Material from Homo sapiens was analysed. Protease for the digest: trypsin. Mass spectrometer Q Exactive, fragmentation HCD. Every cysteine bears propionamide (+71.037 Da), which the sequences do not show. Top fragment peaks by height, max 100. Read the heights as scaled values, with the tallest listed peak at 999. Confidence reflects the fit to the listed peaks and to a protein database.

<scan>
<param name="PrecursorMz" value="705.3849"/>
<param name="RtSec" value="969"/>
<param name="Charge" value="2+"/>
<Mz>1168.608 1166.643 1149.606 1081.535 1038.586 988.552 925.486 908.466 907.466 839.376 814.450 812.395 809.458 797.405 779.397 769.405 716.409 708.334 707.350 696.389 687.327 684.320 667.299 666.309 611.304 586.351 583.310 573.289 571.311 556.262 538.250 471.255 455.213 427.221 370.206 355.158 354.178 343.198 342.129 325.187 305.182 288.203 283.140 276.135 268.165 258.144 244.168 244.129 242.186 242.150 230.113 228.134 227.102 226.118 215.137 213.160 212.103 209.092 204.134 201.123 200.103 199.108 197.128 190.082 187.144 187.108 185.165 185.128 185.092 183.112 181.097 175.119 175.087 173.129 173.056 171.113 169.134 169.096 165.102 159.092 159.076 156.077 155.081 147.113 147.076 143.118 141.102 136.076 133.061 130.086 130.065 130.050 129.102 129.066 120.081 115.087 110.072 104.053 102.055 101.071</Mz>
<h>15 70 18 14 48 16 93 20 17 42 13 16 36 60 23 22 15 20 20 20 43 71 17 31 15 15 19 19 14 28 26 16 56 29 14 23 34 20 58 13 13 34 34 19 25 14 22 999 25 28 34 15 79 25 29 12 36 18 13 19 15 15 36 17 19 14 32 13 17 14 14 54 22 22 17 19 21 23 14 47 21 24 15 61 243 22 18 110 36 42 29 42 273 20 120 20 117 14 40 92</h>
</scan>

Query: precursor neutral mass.
1408.755 Da, i.e. (m/z − 1.00728) × 2.

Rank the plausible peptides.
LKPEDITQIQPQ, almost certain, 99%

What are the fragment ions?
y1 147.08, y2 244.13, b2 242.19, b5 583.31, b6 696.39, b8 925.49, b9 1038.59, b10 1166.64, y1-18 129.07, y1-17 130.05, y2-18 226.12, y2-17 227.10, y3-18 354.18, y3-17 355.16, y7-18 809.46, b8-17 908.47, b10-17 1149.61, internal-ITQ-18 325.19, internal-PED 342.13, internal-ITQ 343.20, internal-QIQ 370.21, internal-PEDI 455.21, internal-TQIQ 471.26, internal-PEDIT 556.26, internal-PEDITQ 684.32, imm. Q 101.07, imm. E 102.06